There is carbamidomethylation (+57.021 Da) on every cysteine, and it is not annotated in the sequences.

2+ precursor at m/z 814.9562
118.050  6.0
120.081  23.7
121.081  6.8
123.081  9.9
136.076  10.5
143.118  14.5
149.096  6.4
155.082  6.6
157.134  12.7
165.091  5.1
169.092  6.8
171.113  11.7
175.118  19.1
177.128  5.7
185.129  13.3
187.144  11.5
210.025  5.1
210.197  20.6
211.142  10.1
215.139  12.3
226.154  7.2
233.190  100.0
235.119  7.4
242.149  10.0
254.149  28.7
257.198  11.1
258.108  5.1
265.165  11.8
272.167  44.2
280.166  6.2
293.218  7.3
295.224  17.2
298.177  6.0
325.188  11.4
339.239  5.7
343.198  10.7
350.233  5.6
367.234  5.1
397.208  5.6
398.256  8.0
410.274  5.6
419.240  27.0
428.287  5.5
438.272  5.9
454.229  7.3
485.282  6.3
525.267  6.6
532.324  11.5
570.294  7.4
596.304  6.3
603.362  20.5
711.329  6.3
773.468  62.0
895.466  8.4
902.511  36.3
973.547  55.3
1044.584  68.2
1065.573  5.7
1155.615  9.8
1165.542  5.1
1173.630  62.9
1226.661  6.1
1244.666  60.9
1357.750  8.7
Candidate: GITLAEAAEGLALFPR
Estimated confidence: 99%
Lower-ranked matches: none in contention
Molecular formula: C74H121N19O22; Error: +2.8 ppm; Share of listed intensity explained: 57%; Bonds covered: 11 of 15; Measured neutral mass: 1627.898 Da; Residues the ladder does not order: G1-I2, T3-L4, G10-L11, F14-P15
Fragment assignments:
120.08 → immonium F
143.12 → a2
157.13 → LA-CO internal
171.11 → b2
175.12 → y1
185.13 → LA internal
187.14 → IT-CO internal
215.14 → IT internal
242.15 → GLA internal
254.15 → b3-H2O
258.11 → AEG internal
367.23 → b4-H2O
419.24 → y3
438.27 → b5-H2O
532.32 → y4
603.36 → y5
773.47 → y7
902.51 → y8
973.55 → y9
1044.58 → y10
1155.62 → y11-H2O
1173.63 → y11
1226.66 → y12-H2O
1244.67 → y12

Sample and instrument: The sample: organism: Physcomitrella patens. Peptides were generated by digestion with trypsin. The spectra were recorded on Q Exactive.